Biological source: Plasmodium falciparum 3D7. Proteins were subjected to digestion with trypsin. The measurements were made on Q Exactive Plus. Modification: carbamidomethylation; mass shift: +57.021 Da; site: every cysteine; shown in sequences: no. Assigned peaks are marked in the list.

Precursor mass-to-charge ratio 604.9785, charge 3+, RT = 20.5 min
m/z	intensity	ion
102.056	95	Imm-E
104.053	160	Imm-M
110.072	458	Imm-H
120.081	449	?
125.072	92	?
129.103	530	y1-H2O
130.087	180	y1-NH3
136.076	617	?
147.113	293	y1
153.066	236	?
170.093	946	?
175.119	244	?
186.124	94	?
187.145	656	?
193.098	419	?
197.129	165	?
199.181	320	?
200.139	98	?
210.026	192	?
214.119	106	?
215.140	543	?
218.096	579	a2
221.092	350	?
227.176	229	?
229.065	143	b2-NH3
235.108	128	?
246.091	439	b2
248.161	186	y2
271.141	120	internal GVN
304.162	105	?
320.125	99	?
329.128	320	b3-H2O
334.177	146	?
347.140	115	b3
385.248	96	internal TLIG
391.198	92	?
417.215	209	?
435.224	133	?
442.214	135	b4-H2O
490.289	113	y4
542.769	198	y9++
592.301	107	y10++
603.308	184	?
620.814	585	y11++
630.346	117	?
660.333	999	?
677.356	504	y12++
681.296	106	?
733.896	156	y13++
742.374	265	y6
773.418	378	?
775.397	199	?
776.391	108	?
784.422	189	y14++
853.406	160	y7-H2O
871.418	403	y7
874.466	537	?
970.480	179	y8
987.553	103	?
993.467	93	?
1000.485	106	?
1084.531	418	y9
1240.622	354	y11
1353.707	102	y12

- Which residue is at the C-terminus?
  K = lysine.

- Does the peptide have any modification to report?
  Modifications to report: none.

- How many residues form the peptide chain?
  The peptide is 16 residues long.

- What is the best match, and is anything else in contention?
  NMTLIGVNVEHDELTK
Conf.: firm
Runners-up: nothing close

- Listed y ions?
  y1, y2, y4, y6, y7, y8, y9, y10, y11, y12, y13 and y14.